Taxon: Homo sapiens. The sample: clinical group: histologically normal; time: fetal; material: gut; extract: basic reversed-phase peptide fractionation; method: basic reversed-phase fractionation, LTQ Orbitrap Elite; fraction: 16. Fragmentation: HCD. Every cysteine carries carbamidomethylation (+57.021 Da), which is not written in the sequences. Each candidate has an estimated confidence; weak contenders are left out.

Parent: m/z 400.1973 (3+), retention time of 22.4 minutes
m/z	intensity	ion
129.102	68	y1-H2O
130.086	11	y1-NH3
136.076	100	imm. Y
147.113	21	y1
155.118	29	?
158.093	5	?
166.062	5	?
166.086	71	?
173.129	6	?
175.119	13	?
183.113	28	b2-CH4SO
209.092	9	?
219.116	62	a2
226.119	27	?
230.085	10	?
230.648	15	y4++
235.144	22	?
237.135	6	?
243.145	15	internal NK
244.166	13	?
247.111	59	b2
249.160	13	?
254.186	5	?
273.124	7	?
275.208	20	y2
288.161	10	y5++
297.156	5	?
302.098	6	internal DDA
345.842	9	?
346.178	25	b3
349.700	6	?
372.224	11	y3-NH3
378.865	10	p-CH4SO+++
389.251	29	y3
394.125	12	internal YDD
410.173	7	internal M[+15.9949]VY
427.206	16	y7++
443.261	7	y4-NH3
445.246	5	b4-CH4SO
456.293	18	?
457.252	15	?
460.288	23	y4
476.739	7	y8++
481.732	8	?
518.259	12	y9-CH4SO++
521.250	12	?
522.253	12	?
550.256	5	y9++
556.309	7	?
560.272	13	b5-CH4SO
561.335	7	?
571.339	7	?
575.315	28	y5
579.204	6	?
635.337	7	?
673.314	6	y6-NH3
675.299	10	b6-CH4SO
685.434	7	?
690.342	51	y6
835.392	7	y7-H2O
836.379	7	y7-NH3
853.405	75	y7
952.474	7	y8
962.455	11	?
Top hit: VM[+15.9949]VYDDANKK
Match confidence: almost certain
Formula: C51H83N13O18S | Calculated monoisotopic mass: 1197.5700 Da | Precursor error: +0.1 ppm | Backbone bonds with an ion: 9 of 9 | Protein match: Protein enabled homolog (ENAH, Q8N8S7) | Position in protein: 13-22 | Organism: Homo sapiens